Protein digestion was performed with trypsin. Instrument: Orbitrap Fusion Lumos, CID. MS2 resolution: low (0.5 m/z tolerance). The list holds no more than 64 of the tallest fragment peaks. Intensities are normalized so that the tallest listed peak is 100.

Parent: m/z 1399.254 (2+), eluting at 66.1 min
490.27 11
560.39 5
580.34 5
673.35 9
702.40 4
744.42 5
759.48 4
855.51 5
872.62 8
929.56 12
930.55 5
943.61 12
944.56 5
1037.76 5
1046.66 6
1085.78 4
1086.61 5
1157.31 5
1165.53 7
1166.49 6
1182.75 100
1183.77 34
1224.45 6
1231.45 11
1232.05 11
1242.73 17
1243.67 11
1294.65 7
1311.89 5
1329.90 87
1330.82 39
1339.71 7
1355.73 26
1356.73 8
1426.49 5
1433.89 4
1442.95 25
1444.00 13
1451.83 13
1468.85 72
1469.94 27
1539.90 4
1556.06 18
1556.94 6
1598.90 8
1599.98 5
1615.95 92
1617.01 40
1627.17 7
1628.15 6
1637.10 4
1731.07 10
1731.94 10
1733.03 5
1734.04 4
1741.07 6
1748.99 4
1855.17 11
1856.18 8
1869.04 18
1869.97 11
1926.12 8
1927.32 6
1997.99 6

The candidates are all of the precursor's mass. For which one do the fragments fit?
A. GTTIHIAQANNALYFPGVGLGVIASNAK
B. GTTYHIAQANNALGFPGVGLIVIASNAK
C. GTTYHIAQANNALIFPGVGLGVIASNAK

Best fit: C
The b and y ion matches total 12 for A, 16 for B and 23 for C.

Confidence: 0.99
Labelled peaks:
  490.27 y5
  702.40 y7
  759.48 y8
  929.56 y10
  1085.78 y12
  1182.75 y13
  1329.90 y14
  1442.95 y15
  1556.06 y16
  1627.17 y17
  1741.07 y18
  1855.17 y19
  560.39 b5
  673.35 b6
  744.42 b7
  943.61 b9
  1242.73 b12
  1355.73 b13
  1468.85 b14
  1615.95 b15
  1869.04 b18
  1311.89 y14-18
  855.51 b8-17
  1451.83 b14-17
  1598.90 b15-17
  930.55 y10 13C
  944.56 b9 13C
  1183.77 y13 13C
  1243.67 b12 13C
  1330.82 y14 13C
  1356.73 b13 13C
  1444.00 y15 13C
  1469.94 b14 13C
  1556.94 y16 13C
  1599.98 b15-17 13C
  1617.01 b15 13C
  1628.15 y17 13C
  1856.18 y19 13C
  1869.97 b18 13C